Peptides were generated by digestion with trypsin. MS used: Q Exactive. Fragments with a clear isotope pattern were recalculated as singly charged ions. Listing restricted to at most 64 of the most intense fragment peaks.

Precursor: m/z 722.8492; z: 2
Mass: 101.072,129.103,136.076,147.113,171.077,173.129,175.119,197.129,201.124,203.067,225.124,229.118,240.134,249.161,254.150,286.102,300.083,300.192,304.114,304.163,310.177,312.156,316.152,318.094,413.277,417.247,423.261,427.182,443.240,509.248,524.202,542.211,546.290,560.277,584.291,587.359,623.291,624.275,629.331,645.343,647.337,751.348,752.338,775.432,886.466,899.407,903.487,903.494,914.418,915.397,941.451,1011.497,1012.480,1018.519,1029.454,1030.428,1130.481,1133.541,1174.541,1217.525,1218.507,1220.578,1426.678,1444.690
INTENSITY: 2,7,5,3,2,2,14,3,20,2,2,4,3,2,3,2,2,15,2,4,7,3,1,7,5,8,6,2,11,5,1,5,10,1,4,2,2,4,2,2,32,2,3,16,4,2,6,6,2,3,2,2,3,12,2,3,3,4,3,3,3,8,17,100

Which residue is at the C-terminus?
Arginine, R.

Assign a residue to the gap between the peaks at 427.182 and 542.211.
The gap equals 115.029 and corresponds to aspartate (D), which has a residue mass of 115.027.

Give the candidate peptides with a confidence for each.
(pyro)-QLSDDQKTELER
Estimated confidence: 99%

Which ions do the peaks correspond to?
101.072 [imm(Q)]; 175.119 [y1]; 197.129 [a2]; 225.124 [b2]; 300.083 [int. SDD-H2O]; 304.163 [y2]; 312.156 [b3]; 316.152 [int. LSD]; 318.094 [int. SDD]; 417.247 [y3]; 427.182 [b4]; 443.240 [y7-H2O++]; 524.202 [b5-H2O]; 542.211 [b5]; 546.290 [y4]; 629.331 [y5-H2O]; 647.337 [y5]; 775.432 [y6]; 886.466 [y7-NH3]; 899.407 [b8]; 903.487 [y7]; 1018.519 [y8]; 1133.541 [y9]; 1220.578 [y10]; 1444.690 [precursor]

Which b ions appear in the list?
b2, b3, b4, b5 and b8.

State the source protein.
Intraflagellar transport protein 140 (Tb10.61.2260, Q388F5), residues 1406 to 1417.